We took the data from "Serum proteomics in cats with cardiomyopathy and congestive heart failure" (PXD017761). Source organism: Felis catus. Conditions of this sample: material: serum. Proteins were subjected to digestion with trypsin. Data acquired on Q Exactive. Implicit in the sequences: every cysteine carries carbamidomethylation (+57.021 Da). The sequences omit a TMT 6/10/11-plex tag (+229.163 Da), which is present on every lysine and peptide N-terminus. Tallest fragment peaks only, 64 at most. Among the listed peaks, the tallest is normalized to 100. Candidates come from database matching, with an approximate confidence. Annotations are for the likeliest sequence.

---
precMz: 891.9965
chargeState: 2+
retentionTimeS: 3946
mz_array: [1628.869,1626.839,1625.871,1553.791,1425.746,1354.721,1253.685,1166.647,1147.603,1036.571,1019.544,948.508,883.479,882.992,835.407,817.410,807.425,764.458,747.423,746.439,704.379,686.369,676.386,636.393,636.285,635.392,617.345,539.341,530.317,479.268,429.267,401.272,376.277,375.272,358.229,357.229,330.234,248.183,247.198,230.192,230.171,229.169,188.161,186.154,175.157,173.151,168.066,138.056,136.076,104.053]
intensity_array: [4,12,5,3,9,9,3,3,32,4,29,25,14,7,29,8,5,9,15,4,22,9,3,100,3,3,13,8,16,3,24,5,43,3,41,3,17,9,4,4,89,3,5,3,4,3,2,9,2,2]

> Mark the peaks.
[(636.393, "y3"), (230.171, "tag ion"), (376.277, "y1"), (358.229, "b1"), (1147.603, "b9"), (1019.544, "b8"), (948.508, "b7"), (429.267, "b2"), (704.379, "b5"), (330.234, "a1"), (530.317, "b3"), (747.423, "y4-NH3"), (883.479, "prec-NH3 2+"), (617.345, "b4"), (686.369, "b5-H2O"), (764.458, "y4"), (1425.746, "y11"), (1354.721, "y10"), (539.341, "y2"), (817.410, "b6-H2O"), (882.992, "prec-H2O 2+"), (401.272, "a2"), (746.439, "y4-H2O"), (676.386, "a5"), (1253.685, "y9"), (1166.647, "y8"), (104.053, "Imm-M"), (136.076, "Imm-Y")]

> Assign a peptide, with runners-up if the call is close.
QATSSMLAQPYK, probability 0.99

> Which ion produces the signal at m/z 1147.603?
m/z 1147.603 is b9: the first 9 residues (QATSSMLAQ), charge 1+.

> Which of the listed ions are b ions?
b1, b2, b3, b4, b5, b7, b8 and b9.

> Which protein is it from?
Complement C3 (C3, A0ABI8ASK7), residues 435 to 446.